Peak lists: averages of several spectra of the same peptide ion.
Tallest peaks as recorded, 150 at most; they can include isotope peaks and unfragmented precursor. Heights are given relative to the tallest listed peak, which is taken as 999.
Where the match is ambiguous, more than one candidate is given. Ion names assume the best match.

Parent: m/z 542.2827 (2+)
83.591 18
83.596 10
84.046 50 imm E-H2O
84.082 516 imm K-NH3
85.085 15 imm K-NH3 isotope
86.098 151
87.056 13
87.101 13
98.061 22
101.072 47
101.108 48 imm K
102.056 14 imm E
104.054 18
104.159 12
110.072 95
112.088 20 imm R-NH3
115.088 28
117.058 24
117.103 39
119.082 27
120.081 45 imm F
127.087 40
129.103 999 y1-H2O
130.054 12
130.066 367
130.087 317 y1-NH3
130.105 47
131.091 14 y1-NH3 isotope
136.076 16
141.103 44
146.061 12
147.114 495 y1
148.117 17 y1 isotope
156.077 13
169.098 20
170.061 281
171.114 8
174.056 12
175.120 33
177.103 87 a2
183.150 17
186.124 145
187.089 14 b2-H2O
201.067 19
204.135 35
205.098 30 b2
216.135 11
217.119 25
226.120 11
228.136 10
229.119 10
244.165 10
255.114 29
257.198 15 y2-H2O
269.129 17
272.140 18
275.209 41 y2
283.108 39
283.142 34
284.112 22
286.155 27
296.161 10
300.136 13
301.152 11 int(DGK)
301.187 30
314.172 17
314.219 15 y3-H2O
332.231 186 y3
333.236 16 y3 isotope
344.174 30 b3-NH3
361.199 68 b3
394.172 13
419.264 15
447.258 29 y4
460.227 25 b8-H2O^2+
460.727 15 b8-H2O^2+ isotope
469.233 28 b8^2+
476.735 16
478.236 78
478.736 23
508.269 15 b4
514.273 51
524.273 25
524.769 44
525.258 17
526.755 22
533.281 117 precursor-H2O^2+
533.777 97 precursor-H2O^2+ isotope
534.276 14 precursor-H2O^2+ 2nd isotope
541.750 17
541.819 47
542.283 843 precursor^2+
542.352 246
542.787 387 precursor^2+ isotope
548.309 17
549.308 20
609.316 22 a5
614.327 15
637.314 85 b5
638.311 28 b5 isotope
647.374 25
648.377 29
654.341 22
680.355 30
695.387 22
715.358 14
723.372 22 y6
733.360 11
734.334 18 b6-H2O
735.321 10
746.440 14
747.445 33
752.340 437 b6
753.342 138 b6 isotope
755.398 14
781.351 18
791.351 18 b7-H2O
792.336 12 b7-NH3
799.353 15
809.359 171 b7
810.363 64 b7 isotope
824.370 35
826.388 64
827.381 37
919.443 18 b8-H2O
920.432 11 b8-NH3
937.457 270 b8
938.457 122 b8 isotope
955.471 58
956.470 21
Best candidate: GFRFEDGKK
How sure: very strong, 99%
PTMs: none
Elemental formula: C49H74N14O14
Intensity explained: 66%
Bonds covered: 7 of 8
Protein: Large ribosomal subunit protein uL24 (rplX, P60624)
Residues: 84-92

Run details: Species: Escherichia coli. Peptides were fragmented with HCD.